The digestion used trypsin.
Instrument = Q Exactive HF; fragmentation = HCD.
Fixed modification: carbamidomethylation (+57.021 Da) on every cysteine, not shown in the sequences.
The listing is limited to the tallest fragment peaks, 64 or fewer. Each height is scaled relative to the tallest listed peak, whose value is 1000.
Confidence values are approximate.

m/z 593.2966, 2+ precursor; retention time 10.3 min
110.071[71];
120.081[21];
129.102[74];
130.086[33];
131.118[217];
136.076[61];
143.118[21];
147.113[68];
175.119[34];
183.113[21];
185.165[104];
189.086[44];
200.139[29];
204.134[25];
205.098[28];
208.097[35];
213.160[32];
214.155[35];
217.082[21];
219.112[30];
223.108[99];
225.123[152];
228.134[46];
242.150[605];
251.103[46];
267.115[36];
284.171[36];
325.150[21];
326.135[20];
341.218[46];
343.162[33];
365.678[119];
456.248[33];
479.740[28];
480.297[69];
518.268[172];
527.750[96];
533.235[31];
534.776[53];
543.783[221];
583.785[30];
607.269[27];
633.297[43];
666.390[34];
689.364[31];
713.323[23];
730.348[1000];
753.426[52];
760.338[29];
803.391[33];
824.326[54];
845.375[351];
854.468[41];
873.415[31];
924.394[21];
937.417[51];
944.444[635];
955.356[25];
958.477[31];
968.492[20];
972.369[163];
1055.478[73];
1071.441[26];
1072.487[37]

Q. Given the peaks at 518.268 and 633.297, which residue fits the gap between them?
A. The residue matching the gap of 115.029 is aspartate (D), residue mass 115.027.

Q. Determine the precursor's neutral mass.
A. In daltons, 1184.579, from (m/z − 1.00728) × 2.

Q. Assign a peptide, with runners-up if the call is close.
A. IQVDPDGNATR
Est. probability: 0.99

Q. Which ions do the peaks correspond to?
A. 175.119 (y1+), 200.139 (int QV-CO), 214.155 (a2+), 225.123 (b2-NH3+), 228.134 (int QV), 242.150 (b2+), 341.218 (b3+), 343.162 (int QVD), 365.678 (y7++), 456.248 (b4+), 518.268 (y5+), 527.750 (y10-H2O++), 633.297 (y6+), 713.323 (y7-NH3+), 730.348 (y7+), 845.375 (y8+), 944.444 (y9+), 1055.478 (y10-NH3+)

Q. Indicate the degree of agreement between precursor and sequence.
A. The m/z calculates to 593.2966, so the error is +0.1 ppm.

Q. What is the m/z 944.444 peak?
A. Ion y9+ is the peak at m/z 944.444: the last 9 residues (VDPDGNATR), charge 1+.

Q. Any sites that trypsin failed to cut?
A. Missed sites: 0.

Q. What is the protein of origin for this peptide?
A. Putative lipolysis-stimulated lipoprotein receptor isoform 3 (SMAX5B_003611, A0A2U9AXC0), residues 667 to 677; number of other genes with the same peptide: 4.